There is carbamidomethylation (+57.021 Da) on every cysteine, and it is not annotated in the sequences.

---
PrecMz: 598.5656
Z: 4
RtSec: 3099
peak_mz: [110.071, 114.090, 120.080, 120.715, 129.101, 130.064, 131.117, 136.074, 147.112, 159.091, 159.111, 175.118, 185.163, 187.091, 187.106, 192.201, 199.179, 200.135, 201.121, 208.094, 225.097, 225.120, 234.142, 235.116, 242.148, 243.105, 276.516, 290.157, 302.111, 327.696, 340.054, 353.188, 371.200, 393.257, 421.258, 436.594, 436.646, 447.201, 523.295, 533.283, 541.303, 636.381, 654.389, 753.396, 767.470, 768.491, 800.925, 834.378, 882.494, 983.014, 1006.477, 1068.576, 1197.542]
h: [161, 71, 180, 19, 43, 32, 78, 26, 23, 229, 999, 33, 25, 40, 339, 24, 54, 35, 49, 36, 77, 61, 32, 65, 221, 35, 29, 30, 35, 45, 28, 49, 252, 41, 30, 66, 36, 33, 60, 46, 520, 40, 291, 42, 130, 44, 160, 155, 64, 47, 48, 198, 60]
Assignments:
147.112	y1+
234.142	y2+
371.200	y3+
541.303	y5+
654.389	y6+
327.696	y6++
767.470	y7+
882.494	y8+
1068.576	y9+
800.925	y14++
187.106	b2+
129.101	y1-H2O+
353.188	y3-H2O+
523.295	y5-H2O+
636.381	y6-H2O+
159.111	a2+
225.097	int HS
235.116	int PH
242.148	int LQ
243.105	int QN
302.111	int WD
110.071	immonium H
120.080	immonium F
159.091	immonium W
Best match: SVLQNTFPHANIWDILGIHSK at M+1 (40%) / SVLQN[Deamidated]TFPHANIWDILGIHSK (30%) / SVLQ[Deamidated]NTFPHANIWDILGIHSK (20%)
From protein: UDP-glucose:glycoprotein glucosyltransferase 2 (UGGT2, Q9NYU1) | Position in protein: 578-598

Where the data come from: This one is from Homo sapiens. The protease used was trypsin. Frag. method: HCD.